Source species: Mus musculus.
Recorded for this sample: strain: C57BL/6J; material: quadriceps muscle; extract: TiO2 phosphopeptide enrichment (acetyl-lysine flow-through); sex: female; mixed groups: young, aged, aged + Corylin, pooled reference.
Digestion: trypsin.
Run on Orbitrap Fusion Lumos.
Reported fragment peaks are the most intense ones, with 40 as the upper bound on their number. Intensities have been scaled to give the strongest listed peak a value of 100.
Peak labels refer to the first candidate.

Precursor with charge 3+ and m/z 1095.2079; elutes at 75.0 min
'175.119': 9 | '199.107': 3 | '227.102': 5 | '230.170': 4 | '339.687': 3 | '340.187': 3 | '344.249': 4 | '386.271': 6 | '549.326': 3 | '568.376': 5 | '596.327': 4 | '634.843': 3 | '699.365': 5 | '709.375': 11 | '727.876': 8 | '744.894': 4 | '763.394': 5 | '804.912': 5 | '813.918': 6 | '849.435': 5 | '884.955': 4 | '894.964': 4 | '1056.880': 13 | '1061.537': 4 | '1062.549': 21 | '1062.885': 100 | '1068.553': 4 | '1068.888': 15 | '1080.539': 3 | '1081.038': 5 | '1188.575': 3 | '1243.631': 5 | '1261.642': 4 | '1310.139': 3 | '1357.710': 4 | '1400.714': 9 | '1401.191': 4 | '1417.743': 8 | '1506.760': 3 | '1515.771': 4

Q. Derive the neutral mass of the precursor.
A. 3282.602 Da, i.e. (m/z − 1.00728) × 3.

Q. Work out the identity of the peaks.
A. 175.119 (y(1)+), 199.107 (internal PE-CO), 227.102 (internal PE), 230.170 (tag ion), 339.687 (y(5)++), 340.187 (internal PEL), 386.271 (b(1)+), 549.326 (y(4)+), 568.376 (b(3)-H3PO4+), 596.327 (y(10)++), 634.843 (b(10)-H3PO4++), 699.365 (b(11)-H3PO4++), 709.375 (y(12)++), 727.876 (b(12)-H3PO4++), 744.894 (y(13)++), 763.394 (b(13)-H3PO4++), 813.918 (b(14)-H3PO4++), 849.435 (b(15)-H3PO4++), 884.955 (b(16)-H3PO4++), 894.964 (y(17)++), 1061.537 (y(9)-NH3+), 1062.549 (parent-H3PO4+++), 1080.539 (y(21)++), 1081.038 (y(21)++ isotope), 1188.575 (y(23)++), 1400.714 (y(12)-NH3+), 1417.743 (y(12)+)

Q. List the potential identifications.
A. (+229.16)-RLS(+79.97)LESEGANEGATAAPELSALEEAFRR - high, 90% or (+229.16)-RLSLES(+79.97)EGANEGATAAPELSALEEAFRR - very low, 5%
The site of the modification is ambiguous.

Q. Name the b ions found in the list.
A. b1.

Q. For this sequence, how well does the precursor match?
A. Calc. m/z 1095.2101, error -2.0 ppm.